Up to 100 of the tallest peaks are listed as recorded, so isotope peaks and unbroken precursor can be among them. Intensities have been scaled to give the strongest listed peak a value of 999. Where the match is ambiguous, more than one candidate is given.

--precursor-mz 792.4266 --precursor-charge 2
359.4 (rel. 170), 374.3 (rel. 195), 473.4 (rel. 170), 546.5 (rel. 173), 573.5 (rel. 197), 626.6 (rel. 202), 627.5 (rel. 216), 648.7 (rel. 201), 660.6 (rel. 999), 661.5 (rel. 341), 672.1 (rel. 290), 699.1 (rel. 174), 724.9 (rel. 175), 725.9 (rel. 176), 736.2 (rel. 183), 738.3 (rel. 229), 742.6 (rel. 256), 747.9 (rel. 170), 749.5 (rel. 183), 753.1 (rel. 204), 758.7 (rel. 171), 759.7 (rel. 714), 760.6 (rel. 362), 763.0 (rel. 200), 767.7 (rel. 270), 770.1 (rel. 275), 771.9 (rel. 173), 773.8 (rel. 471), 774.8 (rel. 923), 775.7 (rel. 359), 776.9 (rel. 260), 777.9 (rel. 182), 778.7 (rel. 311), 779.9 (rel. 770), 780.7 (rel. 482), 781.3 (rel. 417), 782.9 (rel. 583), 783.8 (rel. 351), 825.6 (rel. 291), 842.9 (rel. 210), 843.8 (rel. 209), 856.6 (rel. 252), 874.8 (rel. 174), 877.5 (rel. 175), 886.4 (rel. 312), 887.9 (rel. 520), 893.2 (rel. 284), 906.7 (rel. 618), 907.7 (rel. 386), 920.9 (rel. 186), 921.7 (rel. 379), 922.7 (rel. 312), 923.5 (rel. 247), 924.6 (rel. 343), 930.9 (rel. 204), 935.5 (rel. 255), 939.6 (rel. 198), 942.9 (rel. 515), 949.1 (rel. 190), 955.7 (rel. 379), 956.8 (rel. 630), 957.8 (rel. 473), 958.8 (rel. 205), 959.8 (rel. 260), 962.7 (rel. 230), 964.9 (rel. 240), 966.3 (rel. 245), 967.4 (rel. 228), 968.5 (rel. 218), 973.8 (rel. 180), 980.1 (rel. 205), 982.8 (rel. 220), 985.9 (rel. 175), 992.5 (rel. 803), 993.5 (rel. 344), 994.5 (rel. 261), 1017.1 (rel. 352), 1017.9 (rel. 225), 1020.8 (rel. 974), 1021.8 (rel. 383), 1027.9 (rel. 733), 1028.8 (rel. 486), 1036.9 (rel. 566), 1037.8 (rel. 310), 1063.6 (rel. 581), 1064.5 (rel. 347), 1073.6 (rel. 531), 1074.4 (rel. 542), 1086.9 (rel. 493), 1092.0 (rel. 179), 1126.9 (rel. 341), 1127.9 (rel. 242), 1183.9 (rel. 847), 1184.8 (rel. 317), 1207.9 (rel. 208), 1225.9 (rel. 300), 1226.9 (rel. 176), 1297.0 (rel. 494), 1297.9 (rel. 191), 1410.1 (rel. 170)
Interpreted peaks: 359.4: y3, 573.5: y5, 660.6: y6, 759.7: y7, 906.7: y8, 1020.8: y9, 1183.9: y10, 1297.0: y11, 825.6: b7, 924.6: b8, 1126.9: b10, 1225.9: b11, 1410.1: b13, 546.5: b5-H2O, 1207.9: b11-H2O, 661.5: y6 13C, 760.6: y7 13C, 907.7: y8 13C, 1021.8: y9 13C, 1127.9: b10 13C, 1184.8: y10 13C, 1226.9: b11 13C, 1297.9: y11 13C
Best candidate: TSVLYNFVSDVALR
Certainty: firm, 99%
Modified residues: none; Formula: C72H114N18O22; Calculated monoisotopic mass: 1582.8355 Da; Precursor error: +2.0 ppm; Bonds covered: 10 of 13; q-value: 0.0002; Protein match: HotDog ACOT-type domain-containing protein (SELMODRAFT_76096, D8QTV6); Organism: Selaginella moellendorffii

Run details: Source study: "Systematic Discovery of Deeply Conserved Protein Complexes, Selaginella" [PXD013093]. Sample: Selaginella moellendorffii. Sample details: run type: fraction series; material: green tissue; extract: native protein extract, size exclusion chromatography; fraction: SEC fraction 23. The enzyme used for digestion was trypsin. Which instrument? Orbitrap Fusion Lumos. Fragment masses are of low resolution, good to about 0.5 m/z.